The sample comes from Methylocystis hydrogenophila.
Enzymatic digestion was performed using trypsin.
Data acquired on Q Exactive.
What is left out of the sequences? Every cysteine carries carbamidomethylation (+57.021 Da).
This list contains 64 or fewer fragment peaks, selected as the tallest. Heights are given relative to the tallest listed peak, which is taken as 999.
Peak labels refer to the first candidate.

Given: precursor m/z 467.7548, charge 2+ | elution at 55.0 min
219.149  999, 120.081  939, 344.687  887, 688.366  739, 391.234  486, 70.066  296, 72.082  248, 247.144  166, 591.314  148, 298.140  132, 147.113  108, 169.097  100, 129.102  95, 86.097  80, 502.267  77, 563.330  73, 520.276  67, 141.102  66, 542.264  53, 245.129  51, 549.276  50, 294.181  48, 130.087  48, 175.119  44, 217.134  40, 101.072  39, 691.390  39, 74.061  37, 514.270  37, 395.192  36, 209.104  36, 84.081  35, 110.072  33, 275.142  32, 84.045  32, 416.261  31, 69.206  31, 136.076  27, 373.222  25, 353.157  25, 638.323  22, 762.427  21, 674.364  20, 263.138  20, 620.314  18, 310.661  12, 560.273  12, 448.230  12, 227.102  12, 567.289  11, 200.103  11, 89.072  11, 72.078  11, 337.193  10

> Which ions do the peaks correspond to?
m/z 147.113: y1
m/z 294.181: y2
m/z 391.234: y3
m/z 520.276: y4
m/z 591.314: y5
m/z 688.366: y6
m/z 344.687: y6++
m/z 247.144: b2
m/z 129.102: y1-H2O
m/z 130.087: y1-NH3
m/z 373.222: y3-H2O
m/z 502.267: y4-H2O
m/z 219.149: a2
m/z 141.102: internal PA-CO
m/z 169.097: internal PA
m/z 217.134: internal PF-CO
m/z 227.102: internal EP
m/z 245.129: internal PF
m/z 298.140: internal PAE
m/z 395.192: internal PAEP
m/z 542.264: internal PAEPF
m/z 70.066: imm P
m/z 72.082: imm V
m/z 84.045: imm E-H2O
m/z 84.081: imm K-NH3
m/z 120.081: imm F

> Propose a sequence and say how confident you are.
FVPAEPFK
ID confidence: 0.99
Lower-ranked matches: none close

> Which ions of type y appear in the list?
y1, y2, y3, y4, y5 and y6.

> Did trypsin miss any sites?
Missed sites: 0.

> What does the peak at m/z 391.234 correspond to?
Peak m/z 391.234 -> y3: the last 3 residues (PFK), charge 1+.

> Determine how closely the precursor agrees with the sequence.
Theoretical m/z 467.7553; mass error -1.0 ppm.